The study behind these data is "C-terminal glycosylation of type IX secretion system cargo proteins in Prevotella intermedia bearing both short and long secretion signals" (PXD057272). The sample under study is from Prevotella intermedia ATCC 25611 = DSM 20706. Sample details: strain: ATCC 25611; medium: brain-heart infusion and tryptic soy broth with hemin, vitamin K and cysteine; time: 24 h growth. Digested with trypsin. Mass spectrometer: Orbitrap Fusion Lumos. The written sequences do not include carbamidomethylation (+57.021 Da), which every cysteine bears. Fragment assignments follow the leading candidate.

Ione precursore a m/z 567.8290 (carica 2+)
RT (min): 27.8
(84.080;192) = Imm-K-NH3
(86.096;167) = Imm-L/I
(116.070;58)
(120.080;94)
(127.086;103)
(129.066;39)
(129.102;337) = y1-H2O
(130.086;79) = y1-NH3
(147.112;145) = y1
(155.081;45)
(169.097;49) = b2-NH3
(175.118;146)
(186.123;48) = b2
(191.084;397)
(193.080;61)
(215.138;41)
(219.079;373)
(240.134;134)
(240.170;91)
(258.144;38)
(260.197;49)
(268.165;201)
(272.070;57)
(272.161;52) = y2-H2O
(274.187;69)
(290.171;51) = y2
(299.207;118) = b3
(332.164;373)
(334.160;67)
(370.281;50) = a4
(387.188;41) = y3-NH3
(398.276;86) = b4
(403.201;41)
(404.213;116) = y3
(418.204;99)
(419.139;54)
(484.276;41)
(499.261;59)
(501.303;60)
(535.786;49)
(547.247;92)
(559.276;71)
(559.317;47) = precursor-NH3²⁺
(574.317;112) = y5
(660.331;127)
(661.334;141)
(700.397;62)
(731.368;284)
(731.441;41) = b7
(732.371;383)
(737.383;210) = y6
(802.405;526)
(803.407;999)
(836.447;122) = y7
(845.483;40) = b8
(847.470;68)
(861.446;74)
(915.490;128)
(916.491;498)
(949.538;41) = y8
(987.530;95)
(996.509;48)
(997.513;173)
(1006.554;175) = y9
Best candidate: KGIVYGINE[Methyl]K 90%
Modifications: methylation on E9 | Calculated monoisotopic mass: 1133.6445 Da | Cleavages seen: 8 of 9 | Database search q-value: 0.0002 | Observed mass: 1133.643 Da